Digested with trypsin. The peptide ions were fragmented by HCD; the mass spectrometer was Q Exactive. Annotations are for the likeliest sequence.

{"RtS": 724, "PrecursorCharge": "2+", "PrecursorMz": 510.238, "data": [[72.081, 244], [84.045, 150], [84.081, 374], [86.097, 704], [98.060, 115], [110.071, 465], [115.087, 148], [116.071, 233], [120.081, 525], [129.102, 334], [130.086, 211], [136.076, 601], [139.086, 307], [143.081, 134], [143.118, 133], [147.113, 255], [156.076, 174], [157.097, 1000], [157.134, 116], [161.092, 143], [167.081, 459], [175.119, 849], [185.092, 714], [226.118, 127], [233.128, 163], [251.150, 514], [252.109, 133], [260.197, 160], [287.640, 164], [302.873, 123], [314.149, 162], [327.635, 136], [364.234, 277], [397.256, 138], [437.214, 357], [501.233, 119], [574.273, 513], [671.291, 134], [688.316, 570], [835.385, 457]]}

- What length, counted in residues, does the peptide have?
  Peptide length = 8 residues.

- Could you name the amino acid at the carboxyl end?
  Arginine, written R.

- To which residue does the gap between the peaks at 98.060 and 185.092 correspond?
  Here the gap is 87.032, a match for serine (S) with its residue mass of 87.032.

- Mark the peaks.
  b(1) at 98.060 | Imm-H at 110.071 | Imm-F at 120.081 | a(2) at 157.097 | b(2)-H2O at 167.081 | y(1) at 175.119 | b(2) at 185.092 | int NH at 252.109 | y(4)(2+) at 287.640 | b(3)-H2O at 314.149 | y(3) at 437.214 | parent-H2O(2+) at 501.233 | y(4) at 574.273 | y(5)-NH3 at 671.291 | y(5) at 688.316 | y(6) at 835.385

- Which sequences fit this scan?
  [Delta:H(2)C(2)]-ASFNHFDR (confidence 0.85)

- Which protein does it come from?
  Alpha-actinin-1 (Actn1, Q7TPR4), residues 753 to 760 (not unique: other genes encoding it, 2).

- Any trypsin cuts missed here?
  Missed cleavages: none.

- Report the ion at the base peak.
  The peak at m/z 157.097 comes from a(2), that is, the first 2 residues (AS), charge 1+, minus CO.

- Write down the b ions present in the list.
  b1 and b2.